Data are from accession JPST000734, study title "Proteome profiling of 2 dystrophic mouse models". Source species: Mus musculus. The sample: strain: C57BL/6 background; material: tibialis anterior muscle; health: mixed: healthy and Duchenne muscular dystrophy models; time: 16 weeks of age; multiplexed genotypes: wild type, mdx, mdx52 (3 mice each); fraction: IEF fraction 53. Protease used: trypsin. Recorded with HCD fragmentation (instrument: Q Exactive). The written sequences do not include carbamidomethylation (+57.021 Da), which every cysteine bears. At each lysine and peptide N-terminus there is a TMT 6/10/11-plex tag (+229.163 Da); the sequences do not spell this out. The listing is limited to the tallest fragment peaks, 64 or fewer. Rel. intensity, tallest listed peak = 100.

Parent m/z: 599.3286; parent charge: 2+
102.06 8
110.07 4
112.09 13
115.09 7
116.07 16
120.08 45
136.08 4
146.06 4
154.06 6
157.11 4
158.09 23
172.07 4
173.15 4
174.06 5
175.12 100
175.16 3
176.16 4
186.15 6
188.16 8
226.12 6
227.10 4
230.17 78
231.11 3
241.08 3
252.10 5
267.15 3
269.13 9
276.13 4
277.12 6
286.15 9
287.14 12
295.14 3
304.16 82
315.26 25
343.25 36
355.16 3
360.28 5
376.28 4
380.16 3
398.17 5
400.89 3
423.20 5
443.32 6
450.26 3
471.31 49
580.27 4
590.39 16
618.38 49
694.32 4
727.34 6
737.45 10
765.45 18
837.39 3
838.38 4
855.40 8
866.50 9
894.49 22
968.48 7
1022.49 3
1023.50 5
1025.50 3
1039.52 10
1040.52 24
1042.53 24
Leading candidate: LQFFEER
Conf.: almost certain
PTMs: only the fixed ones
Calculated mass: 1196.6393 Da
Mass error: +2.8 ppm
Matched intensity: 76%
Backbone bonds with an ion: 6 of 6
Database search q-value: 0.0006
Residues the ladder does not order: none
Fragment assignments: 102.06 immonium E, 112.09 immonium R-NH3, 120.08 immonium F, 157.11 y1-H2O, 158.09 y1-NH3, 175.12 y1, 230.17 cleaved tag, 267.15 int(FF-CO), 276.13 int(QF), 277.12 int(FE), 286.15 y2-H2O, 287.14 y2-NH3, 295.14 int(FF), 304.16 y2, 315.26 a1, 343.25 b1, 423.20 int(QFF), 443.32 a2, 471.31 b2, 580.27 y4, 590.39 a3, 618.38 b3, 727.34 y5, 737.45 a4, 765.45 b4, 837.39 y6-H2O, 838.38 y6-NH3, 855.40 y6, 866.50 a5, 894.49 b5